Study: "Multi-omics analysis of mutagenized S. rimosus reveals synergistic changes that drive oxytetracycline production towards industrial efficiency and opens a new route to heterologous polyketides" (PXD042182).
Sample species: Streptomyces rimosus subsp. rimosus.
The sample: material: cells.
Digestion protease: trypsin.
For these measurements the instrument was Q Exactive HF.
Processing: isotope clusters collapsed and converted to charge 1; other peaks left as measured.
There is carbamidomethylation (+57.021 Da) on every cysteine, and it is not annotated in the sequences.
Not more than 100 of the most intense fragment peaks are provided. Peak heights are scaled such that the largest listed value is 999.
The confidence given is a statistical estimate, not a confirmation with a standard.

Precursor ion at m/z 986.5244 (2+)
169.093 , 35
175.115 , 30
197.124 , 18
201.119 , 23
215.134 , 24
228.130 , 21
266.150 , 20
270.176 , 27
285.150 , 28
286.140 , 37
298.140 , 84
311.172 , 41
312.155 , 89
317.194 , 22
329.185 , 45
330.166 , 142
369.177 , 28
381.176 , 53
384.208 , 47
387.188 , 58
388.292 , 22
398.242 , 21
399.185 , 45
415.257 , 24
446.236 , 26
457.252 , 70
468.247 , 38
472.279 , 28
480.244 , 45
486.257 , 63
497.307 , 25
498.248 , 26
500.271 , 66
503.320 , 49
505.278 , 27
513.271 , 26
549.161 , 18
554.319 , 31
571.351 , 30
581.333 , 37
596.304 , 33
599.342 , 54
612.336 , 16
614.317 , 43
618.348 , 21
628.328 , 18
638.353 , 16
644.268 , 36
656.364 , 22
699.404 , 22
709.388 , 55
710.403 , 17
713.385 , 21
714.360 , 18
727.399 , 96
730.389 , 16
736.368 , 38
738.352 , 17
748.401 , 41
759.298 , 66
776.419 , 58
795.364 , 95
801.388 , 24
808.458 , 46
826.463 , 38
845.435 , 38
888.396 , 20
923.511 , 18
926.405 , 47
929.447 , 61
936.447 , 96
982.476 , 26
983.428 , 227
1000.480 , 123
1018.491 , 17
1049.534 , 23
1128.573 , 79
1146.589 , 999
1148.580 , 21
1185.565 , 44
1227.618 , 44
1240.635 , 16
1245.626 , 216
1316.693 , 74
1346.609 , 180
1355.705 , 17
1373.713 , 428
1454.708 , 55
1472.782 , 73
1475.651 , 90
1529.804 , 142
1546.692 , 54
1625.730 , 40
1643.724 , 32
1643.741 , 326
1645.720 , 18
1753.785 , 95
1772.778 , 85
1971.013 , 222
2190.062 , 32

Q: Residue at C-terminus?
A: Lysine (K)

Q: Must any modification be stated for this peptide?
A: No.

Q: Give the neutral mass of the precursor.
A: 1971.034 Da. Working: subtract the proton mass 1.00728 from the m/z, then multiply by 2.

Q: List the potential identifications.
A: LTDLGVGAVPICGTDDKLK
ID confidence: 0.99

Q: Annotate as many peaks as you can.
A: 388.292 -> y3+, 503.320 -> y4+, 618.348 -> y5+, 776.419 -> y7+, 936.447 -> y8+, 1049.534 -> y9+, 1146.589 -> y10+, 1316.693 -> y12+, 1373.713 -> y13+, 1472.782 -> y14+, 1529.804 -> y15+, 330.166 -> b3+, 500.271 -> b5+, 599.342 -> b6+, 656.364 -> b7+, 727.399 -> b8+, 826.463 -> b9+, 1128.573 -> y10-H2O+, 1355.705 -> y13-H2O+, 312.155 -> b3-H2O+, 581.333 -> b6-H2O+, 638.353 -> b7-H2O+, 709.388 -> b8-H2O+, 808.458 -> b9-H2O+, 472.279 -> a5+, 571.351 -> a6+, 699.404 -> a8+, 286.140 -> internal DLG, 387.188 -> internal TDLG, 644.268 -> internal PICGTD

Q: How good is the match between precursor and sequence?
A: Calc. m/z 986.5246, error -0.2 ppm.

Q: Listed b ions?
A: b3, b5, b6, b7, b8 and b9.

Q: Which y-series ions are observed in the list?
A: y3, y4, y5, y7, y8, y9, y10, y12, y13, y14 and y15.

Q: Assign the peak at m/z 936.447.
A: The peak at m/z 936.447 is assigned to y8+, which represents the last 8 residues (CGTDDKLK), charge 1+.